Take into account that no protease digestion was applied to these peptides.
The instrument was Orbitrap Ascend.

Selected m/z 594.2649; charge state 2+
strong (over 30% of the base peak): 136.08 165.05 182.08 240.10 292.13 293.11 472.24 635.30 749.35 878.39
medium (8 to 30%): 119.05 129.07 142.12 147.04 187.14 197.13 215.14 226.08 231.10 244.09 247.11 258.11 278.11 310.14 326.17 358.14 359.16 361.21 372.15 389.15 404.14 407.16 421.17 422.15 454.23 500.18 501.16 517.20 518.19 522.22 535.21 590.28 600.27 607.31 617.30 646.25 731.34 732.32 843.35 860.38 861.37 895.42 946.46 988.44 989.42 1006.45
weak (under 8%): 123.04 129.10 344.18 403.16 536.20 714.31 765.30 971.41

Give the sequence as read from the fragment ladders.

The precursor ion at m/z 594.2649 carries charge 2+, so its neutral mass is 1186.515 Da.

Here is the b series, read from the N-terminus and starting from a proton (1.007):
b2 215.14: +214.13 = a gap that may be L/I + T (this step gives no order)
b3 344.18: +129.04 = E
b4 472.24: +128.06 = Q
b5 635.30: +163.06 = Y
b6 749.35: +114.05 = N
b7 878.39: +129.04 = E
b8 1006.45: +128.06 = Q
Beyond the last b ion, up to the whole peptide (MH+, less water): 163.06 = Y

Together the steps give [214.13 Da]EQYNEQY, with each open stretch written as its mass.

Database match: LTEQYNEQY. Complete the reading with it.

Gap 214.13 -> LT (214.132)
Calculated mass 1186.514 Da; observed 1186.515 Da.

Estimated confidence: 99%
Ion assignments: 136.08 -> Y immonium, 182.08 -> y1+, 187.14 -> a2+, 197.13 -> b2-H2O+, 215.14 -> b2+, 226.08 -> internal-NE-H2O, 231.10 -> internal-TE, 240.10 -> internal-EQ-H2O, 244.09 -> internal-NE, 258.11 -> internal-EQ, 278.11 -> internal-YN, 292.13 -> y2-H2O+, 293.11 -> y2-NH3+, 310.14 -> y2+, 326.17 -> b3-H2O+, 344.18 -> b3+, 359.16 -> internal-TEQ, 372.15 -> internal-NEQ, 389.15 -> internal-YNE-H2O, 407.16 -> internal-YNE, 421.17 -> y3-H2O+, 422.15 -> y3-NH3+, 454.23 -> b4-H2O+, 472.24 -> b4+, 522.22 -> internal-TEQY, 535.21 -> y4-H2O+, 536.20 -> y4-NH3+, 607.31 -> a5+, 617.30 -> b5-H2O+, 635.30 -> b5+, 731.34 -> b6-H2O+, 732.32 -> b6-NH3+, 749.35 -> b6+, 860.38 -> b7-H2O+, 861.37 -> b7-NH3+, 878.39 -> b7+, 988.44 -> b8-H2O+, 989.42 -> b8-NH3+, 1006.45 -> b8+